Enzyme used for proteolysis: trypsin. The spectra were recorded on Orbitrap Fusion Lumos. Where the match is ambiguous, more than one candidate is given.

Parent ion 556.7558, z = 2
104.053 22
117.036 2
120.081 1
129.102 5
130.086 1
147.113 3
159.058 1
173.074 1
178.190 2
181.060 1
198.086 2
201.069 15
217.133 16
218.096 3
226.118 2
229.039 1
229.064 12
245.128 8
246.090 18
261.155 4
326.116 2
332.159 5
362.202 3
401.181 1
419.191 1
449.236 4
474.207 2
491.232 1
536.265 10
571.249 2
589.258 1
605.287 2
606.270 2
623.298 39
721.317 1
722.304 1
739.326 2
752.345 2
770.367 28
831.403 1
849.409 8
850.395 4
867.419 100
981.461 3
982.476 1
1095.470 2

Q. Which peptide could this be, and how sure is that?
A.
#1 MNPFSSSTNK [almost certain]

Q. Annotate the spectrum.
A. imm. M at 104.05 | imm. F at 120.08 | y1-H2O at 129.10 | y1-NH3 at 130.09 | y1 at 147.11 | int(PF-CO) at 217.13 | a2 at 218.10 | b2-NH3 at 229.06 | int(PF) at 245.13 | b2 at 246.09 | y2 at 261.16 | b3-NH3 at 326.12 | int(PFS) at 332.16 | y3 at 362.20 | int(PFSS) at 419.19 | y4 at 449.24 | y9²⁺ at 491.23 | y5 at 536.27 | y6-H2O at 605.29 | y6-NH3 at 606.27 | y6 at 623.30 | y7 at 770.37 | y8-H2O at 849.41 | y8-NH3 at 850.40 | y8 at 867.42 | y9 at 981.46

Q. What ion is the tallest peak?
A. The ion y8 accounts for m/z 867.419: the last 8 residues (PFSSSTNK), charge 1+.

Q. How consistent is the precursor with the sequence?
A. Compared with the calculated m/z (556.7557), the error amounts to +0.2 ppm.